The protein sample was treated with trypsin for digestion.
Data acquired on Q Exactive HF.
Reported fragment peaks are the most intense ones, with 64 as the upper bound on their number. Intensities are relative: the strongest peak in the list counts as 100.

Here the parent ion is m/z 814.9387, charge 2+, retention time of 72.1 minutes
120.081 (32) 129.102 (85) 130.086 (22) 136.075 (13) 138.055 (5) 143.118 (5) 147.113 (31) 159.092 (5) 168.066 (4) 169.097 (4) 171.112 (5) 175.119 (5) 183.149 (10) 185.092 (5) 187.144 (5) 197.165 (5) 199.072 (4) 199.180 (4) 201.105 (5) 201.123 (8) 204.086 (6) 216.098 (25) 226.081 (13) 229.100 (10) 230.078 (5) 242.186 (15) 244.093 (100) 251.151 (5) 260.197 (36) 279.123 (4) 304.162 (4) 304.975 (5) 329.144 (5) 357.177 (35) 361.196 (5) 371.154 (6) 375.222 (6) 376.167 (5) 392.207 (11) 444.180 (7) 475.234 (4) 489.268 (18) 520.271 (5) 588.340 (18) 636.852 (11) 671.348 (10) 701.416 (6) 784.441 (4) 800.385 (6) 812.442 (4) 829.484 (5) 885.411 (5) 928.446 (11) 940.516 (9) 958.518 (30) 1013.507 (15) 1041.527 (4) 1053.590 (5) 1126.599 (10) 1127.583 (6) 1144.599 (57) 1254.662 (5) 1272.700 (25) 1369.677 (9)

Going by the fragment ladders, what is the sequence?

Precursor neutral mass is 1627.863 Da (m/z 814.9387, charge state 2+).

For the y series, read from the C-terminus and start from water plus a proton (19.018):
y1 147.113: +128.095 = K
y2 260.197: +113.084 = L/I
y3 375.222: +115.025 = D
y4 489.268: +114.046 = N
y5 588.340: +99.072 = V
y6 701.416: +113.076 = L/I
y7 829.484: +128.068 = Q
y8 958.518: +129.034 = E
y9 1144.599: +186.081 = W
y10 1272.700: +128.101 = K
Last y ion to whole peptide (MH+): 356.17 = unidentified residues

With a proton (1.007) as the starting point, the b ladder from the N-terminus reads:
b2 244.093: +243.086 = a gap, perhaps D + Q, or E + N, or G + W
b3 357.177: +113.084 = L/I
b5 671.348: +314.171 = a gap, perhaps K + W
b6 800.385: +129.037 = E
b7 928.446: +128.061 = Q
b8 1041.527: +113.081 = L/I
b? 1369.677: +328.150 = unidentified residues
The whole peptide (MH+ - H2O) lies 241.18 above the last b ion, matching a gap, perhaps K + L/I

Combined: {243.086}LKWEQLVNDLK. These steps give only the mass of each gap. L = Leu or Ile.

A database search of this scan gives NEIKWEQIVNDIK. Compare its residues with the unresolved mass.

NE weighs 243.086, for the gap of 243.086.
Total: 1627.857 Da calculated, 1627.863 Da from the precursor.

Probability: 99%
Assignments: {"y1-H2O": 129.102, "y1-NH3": 130.086, "y1": 147.113, "imm. W": 159.092, "a2": 216.098, "b2-H2O": 226.081, "int(ND)": 230.078, "y2-H2O": 242.186, "b2": 244.093, "y2": 260.197, "int(VND)": 329.144, "b3": 357.177, "y3": 375.222, "y4": 489.268, "y5": 588.340, "y10 2+": 636.852, "b5": 671.348, "y6": 701.416, "b6": 800.385, "y7-NH3": 812.442, "y7": 829.484, "b7": 928.446, "y8-H2O": 940.516, "y8": 958.518, "b8": 1041.527, "y9-H2O": 1126.599, "y9-NH3": 1127.583, "y9": 1144.599, "b10": 1254.662, "y10": 1272.700, "b11": 1369.677}